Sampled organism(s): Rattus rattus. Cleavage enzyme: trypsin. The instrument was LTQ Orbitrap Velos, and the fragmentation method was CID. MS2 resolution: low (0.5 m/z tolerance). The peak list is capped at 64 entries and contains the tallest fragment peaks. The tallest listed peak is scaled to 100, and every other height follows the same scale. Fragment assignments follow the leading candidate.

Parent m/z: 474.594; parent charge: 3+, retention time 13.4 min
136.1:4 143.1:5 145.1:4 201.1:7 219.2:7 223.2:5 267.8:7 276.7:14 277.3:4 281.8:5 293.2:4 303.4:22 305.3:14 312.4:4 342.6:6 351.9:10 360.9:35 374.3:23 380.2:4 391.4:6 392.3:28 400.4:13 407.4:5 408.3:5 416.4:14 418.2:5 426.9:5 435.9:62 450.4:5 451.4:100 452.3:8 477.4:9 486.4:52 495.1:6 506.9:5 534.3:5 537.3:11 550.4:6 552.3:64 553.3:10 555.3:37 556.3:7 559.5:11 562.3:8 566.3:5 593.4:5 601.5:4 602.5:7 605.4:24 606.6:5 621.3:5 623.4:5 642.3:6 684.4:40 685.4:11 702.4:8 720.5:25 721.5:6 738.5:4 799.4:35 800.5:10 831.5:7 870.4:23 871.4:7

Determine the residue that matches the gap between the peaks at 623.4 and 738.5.
Here the gap is 115.1, a match for aspartate (D) with its residue mass of 115.0.

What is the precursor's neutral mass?
Using (m/z − 1.00728) × 3, the mass is 1420.760 Da.

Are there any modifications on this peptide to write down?
Yes, list an iTRAQ 8-plex tag on the N-terminus and an iTRAQ 8-plex tag on K7.

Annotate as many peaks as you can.
y1 +K[iTRAQ8plex] at 451.4 | y2 +T at 552.3 | y2(2+) at 276.7 | y3 +A at 623.4 | y4 +D at 738.5 | b1 +[iTRAQ8plex]-S at 392.3 | b2 +Y at 555.3 | b3 +E at 684.4 | b4 +D at 799.4 | b4(2+) at 400.4 | b5 +A at 870.4 | b5(2+) at 435.9 | b6(2+) +T at 486.4 | y3-H2O at 605.4 | y4-H2O at 720.5 | y4-H2O(2+) at 360.9 | b2-H2O at 537.3 | b6-H2O(2+) at 477.4 | immonium Y at 136.1 | y1+i at 452.3 | y2+i at 553.3 | b2+i at 556.3 | y3-H2O+i at 606.6 | b3+i at 685.4 | y4-H2O+i at 721.5 | b4+i at 800.5 | b5+i at 871.4

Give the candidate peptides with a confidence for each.
[iTRAQ8plex]-SYEDATK[iTRAQ8plex]
Chance of being right: 0.99

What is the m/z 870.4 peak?
The identity of the m/z 870.4 peak is b5: the first 5 residues (SYEDA), charge 1+.

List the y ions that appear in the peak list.
y1, y2, y3 and y4.